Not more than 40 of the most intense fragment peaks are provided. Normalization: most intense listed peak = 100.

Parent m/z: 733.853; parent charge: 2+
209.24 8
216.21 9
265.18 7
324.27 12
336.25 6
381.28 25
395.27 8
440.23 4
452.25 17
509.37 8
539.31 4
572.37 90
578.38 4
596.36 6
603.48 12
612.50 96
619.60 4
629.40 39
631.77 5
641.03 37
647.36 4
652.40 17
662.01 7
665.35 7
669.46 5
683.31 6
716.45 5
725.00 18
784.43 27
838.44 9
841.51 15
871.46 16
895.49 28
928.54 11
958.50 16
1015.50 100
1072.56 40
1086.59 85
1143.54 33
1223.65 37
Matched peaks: 1015.50 y11, 612.50 y13^2, 572.37 y6, 1086.59 y12, 1223.65 y13, 895.49 b9, 784.43 y8, 381.28 b3, 725.00 prec-H2O^2, 452.25 b4, 958.50 y10, 871.46 y9, 603.48 y13-H2O^2, 216.21 a2, 509.37 b5, 665.35 b7-H2O, 662.01 y14^2, 683.31 b7, 596.36 b6, 669.46 y7-H2O, 578.38 b6-H2O
What it could be:
1. (cam)-SVHAGSSPDPATGAR (65%)
2. SVH(cam)AGSSPDPATGAR (20%)
Same sequence; the site is what is uncertain.
Neutral mass: 1465.691 Da

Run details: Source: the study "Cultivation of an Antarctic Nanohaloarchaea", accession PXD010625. The enzyme used for digestion was trypsin. Instrument of acquisition: Orbitrap Fusion Lumos. The fragment scans are low resolution (about ±0.5 m/z).